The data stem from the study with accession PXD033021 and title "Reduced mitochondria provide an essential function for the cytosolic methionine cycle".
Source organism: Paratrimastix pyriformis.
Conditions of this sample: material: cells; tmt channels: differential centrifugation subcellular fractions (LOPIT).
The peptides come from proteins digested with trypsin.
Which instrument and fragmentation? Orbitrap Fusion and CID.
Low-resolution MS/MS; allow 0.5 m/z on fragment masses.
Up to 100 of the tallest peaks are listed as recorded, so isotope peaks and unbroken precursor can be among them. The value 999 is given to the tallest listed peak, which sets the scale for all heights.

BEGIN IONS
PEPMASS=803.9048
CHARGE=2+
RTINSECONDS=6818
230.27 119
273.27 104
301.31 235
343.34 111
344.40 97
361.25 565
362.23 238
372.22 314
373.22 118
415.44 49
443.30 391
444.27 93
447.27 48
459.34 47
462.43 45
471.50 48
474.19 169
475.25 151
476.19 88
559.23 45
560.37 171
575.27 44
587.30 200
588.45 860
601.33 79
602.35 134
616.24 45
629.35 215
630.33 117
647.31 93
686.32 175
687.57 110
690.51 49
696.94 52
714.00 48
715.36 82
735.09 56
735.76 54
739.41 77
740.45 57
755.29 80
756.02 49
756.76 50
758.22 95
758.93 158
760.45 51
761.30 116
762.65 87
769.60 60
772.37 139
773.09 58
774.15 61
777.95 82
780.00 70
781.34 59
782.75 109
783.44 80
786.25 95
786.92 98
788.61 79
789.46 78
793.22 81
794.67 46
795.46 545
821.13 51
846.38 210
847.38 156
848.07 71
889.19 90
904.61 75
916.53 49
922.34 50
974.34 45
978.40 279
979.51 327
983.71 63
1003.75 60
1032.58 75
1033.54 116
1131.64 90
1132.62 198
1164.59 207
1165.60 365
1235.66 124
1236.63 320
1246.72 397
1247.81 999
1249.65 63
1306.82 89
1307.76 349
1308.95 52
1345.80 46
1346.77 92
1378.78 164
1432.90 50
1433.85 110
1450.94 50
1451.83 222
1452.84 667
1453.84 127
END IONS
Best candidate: (tmt)-AAAWGC(cam)WVDVSR (0.99)
Modifications: a TMT 6/10/11-plex tag on the N-terminus and carbamidomethylation on C6
Formula: C69[13C]4H108N19[15N]O19S
Theoretical neutral mass: 1605.7925 Da
Error: +1.6 ppm
Source protein: HECT E3 ubiquitin ligase (PAPYR_1323, A0ABQ8UTH5)
Position in protein: 3586-3597
Measured neutral mass: 1605.795 Da
Residues the ladder does not order: S11-R12
Peaks accounted for:
y3	361.25
y5	575.27
y6	761.30
y8	978.40
y9	1164.59
y10	1235.66
b1	301.31
b2	372.22
b3	443.30
b4	629.35
b5	686.32
b6	846.38
b7	1032.58
b8	1131.64
b9	1246.72
b10	1345.80
a1	273.27
a3	415.44
a4	601.33
b3 iso1	444.27
b4 iso1	630.33